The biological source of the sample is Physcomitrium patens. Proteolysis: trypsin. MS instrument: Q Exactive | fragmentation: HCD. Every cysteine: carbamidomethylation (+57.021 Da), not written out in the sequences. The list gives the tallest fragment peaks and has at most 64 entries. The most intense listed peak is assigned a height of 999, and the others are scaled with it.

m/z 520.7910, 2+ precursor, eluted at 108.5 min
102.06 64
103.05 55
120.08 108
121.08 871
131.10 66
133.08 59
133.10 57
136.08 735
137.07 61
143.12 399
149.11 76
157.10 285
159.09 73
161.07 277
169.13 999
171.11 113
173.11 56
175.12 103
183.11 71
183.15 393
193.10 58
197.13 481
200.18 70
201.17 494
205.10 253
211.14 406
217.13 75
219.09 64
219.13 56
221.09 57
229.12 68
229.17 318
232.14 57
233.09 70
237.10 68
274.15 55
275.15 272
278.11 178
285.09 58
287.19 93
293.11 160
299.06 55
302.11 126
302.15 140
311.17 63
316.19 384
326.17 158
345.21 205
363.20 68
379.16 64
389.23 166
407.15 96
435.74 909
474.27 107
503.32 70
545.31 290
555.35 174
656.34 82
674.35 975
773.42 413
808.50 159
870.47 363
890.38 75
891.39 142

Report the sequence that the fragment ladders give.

Precursor neutral mass is 1039.567 Da (m/z 520.7910, charge state 2+).

For the y series, read from the C-terminus and start from water plus a proton (19.018):
y1 175.12: +156.10 = R
y2 232.14: +57.02 = G
y4 474.27: +242.13 = a gap (could be E + L/I, or K + N, in either order)
y5 545.31: +71.04 = A
y6 674.35: +129.04 = E
y7 773.42: +99.07 = V
y8 870.47: +97.05 = P
From: last y ion; to: whole peptide (MH+); difference: 170.10 = a gap (could be A + V, or G + L/I, in either order)

From these steps alone: <170.10>PVEA<242.13>GR.

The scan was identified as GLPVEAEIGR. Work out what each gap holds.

- GL: calculated 170.106, observed 170.10
- EI: calculated 242.127, observed 242.13
The whole peptide comes to 1039.566 Da, against 1039.567 measured.

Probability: 0.99
Peak labels:
* 102.06 = immonium E
* 143.12 = a2
* 171.11 = b2
* 175.12 = y1
* 232.14 = y2
* 326.17 = int. PVE
* 435.74 = y8++
* 474.27 = y4
* 545.31 = y5
* 656.34 = y6-H2O
* 674.35 = y6
* 773.42 = y7
* 870.47 = y8